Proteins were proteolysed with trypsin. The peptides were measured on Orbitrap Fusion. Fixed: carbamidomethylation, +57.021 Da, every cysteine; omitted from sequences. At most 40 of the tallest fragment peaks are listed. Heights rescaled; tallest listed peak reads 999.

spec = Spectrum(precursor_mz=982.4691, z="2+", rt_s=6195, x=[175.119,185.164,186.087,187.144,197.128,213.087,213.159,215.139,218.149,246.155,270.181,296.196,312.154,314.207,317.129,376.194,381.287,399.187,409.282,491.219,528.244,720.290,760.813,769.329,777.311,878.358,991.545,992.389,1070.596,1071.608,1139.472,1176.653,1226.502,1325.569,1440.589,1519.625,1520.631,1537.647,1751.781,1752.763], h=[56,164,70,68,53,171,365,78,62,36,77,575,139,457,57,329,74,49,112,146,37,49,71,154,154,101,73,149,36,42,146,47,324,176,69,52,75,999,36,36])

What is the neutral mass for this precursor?
M = (m/z − 1.00728) × 2 = 1962.924 Da.

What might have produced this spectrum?
VLTLPDVSFNTGGGDDGSGR
P(correct): 99%
Competing matches: none

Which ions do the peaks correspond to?
175.119 → y1
376.194 → y4
491.219 → y5
720.290 → y8
777.311 → y9
878.358 → y10
1139.472 → y12
1226.502 → y13
1325.569 → y14
1440.589 → y15
1537.647 → y16
769.329 → y16²⁺
1751.781 → y18
213.159 → b2
314.207 → b3
1519.625 → y16-H2O
1520.631 → y16-NH3
760.813 → y16-NH3²⁺
296.196 → b3-H2O
409.282 → b4-H2O
185.164 → a2
187.144 → internal-LT-CO
197.128 → internal-LT-H2O
213.087 → internal-PD
215.139 → internal-LT
312.154 → internal-PDV
399.187 → internal-PDVS

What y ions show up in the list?
y1, y4, y5, y8, y9, y10, y12, y13, y14, y15, y16 and y18.